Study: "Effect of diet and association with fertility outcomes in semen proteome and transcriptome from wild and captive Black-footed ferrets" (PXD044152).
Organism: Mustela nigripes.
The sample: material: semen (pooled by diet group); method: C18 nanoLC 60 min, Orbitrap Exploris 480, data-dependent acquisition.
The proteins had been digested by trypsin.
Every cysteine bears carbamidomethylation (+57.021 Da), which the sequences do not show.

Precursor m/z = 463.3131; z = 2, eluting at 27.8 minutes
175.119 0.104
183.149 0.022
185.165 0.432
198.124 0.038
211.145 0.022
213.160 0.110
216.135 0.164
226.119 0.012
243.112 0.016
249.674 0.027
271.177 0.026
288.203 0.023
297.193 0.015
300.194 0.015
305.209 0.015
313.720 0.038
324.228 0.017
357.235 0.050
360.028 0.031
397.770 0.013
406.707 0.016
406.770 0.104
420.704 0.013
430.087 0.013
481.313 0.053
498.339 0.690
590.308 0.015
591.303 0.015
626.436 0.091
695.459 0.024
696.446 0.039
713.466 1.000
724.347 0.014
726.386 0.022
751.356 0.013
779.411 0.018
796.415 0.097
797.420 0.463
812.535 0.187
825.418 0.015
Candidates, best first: {"IVSKPILR": "confident, 99%"}
Monoisotopic mass: 924.6120 Da
Precursor mass error: -0.4 ppm
Bonds covered: 6 of 7
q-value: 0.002
Peptide ends: one end was not made by the enzyme
Fragment matches: y1+ = 175.119, y2+ = 288.203, y4+ = 498.339, y4++ = 249.674, y5+ = 626.436, y5++ = 313.720, y6+ = 713.466, y6++ = 357.235, y7+ = 812.535, y7++ = 406.770, b2+ = 213.160, b3+ = 300.194, y2-NH3+ = 271.177, y4-NH3+ = 481.313, y5-NH3++ = 305.209, y6-H2O+ = 695.459, y6-NH3+ = 696.446, y7-H2O++ = 397.770, a2+ = 185.165, int(PI-CO) = 183.149, int(SK-H2O) = 198.124, int(PI) = 211.145, int(SK) = 216.135, int(PIL) = 324.228